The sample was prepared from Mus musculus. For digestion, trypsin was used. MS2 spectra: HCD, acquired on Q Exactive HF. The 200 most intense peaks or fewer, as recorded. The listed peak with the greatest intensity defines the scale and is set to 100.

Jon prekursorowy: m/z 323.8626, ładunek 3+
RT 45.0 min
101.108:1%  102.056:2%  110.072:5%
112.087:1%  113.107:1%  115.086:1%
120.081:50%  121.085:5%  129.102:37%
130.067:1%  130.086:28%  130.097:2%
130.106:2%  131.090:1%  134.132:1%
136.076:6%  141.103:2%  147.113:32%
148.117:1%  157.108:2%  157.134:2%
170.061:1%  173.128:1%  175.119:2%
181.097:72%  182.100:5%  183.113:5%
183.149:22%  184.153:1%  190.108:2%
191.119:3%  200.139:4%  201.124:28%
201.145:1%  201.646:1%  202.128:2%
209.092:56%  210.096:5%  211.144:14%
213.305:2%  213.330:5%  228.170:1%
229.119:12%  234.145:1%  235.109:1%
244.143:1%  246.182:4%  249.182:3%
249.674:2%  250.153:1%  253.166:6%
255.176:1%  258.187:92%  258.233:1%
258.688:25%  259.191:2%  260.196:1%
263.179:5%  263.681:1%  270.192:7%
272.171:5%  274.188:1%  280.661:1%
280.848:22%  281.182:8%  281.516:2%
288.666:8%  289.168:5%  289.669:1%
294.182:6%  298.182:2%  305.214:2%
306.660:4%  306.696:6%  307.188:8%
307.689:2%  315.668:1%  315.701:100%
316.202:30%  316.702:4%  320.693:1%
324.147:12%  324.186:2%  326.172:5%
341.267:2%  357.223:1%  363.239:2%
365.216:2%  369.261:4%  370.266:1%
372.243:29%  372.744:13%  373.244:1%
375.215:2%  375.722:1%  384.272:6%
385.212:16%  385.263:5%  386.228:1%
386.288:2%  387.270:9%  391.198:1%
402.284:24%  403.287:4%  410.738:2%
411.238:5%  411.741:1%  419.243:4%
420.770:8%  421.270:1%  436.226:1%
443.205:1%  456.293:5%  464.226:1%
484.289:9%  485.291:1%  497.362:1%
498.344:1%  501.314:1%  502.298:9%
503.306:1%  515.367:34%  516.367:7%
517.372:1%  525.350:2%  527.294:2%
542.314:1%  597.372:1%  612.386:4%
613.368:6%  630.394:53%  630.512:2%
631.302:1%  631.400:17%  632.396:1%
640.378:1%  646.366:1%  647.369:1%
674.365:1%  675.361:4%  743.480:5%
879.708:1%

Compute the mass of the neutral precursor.
It is 968.566 Da, since (m/z − 1.00728) × 3 gives that value.

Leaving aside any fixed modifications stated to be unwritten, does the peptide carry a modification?
The answer is no.

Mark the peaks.
147.113 y1; 246.182 y2; 402.284 y3; 201.646 y3(2+); 515.367 y4; 258.187 y4(2+); 630.394 y5; 315.701 y5(2+); 743.480 y6; 372.243 y6(2+); 420.770 y7(2+); 280.848 y7(3+); 129.102 y1-H2O; 130.086 y1-NH3; 228.170 y2-H2O; 384.272 y3-H2O; 498.344 y4-NH3; 249.674 y4-NH3(2+); 612.386 y5-H2O; 613.368 y5-NH3; 306.696 y5-H2O(2+); 307.188 y5-NH3(2+); 363.239 y6-H2O(2+); 209.092 b2-H2O; 102.056 a1; 485.291 parent(2+); 183.149 int(PI-CO); 201.124 int(ID-CO); 211.144 int(PI); 229.119 int(ID); 270.192 int(LR); 326.172 int(PID); 369.261 int(LRV); 484.289 int(DLRV); 101.108 Imm-K; 112.087 Imm-R-NH3; 131.090 y1-NH3+i; 148.117 y1+i; 184.153 int(PI-CO)+i; 202.128 int(ID-CO)+i; 210.096 b2-H2O+i; 258.688 y4(2+)+i; 259.191 y4(2+)+2i; 281.182 y7(3+)+i; 281.516 y7(3+)+2i; 307.689 y5-NH3(2+)+i; 316.202 y5(2+)+i; 316.702 y5(2+)+2i; 370.266 int(LRV)+i; 372.744 y6(2+)+i; 373.244 y6(2+)+2i; 403.287 y3+i; 421.270 y7(2+)+i; 516.367 y4+i; 517.372 y4+2i; 631.400 y5+i

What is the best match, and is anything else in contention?
EPIDLRVK (prob. 0.99)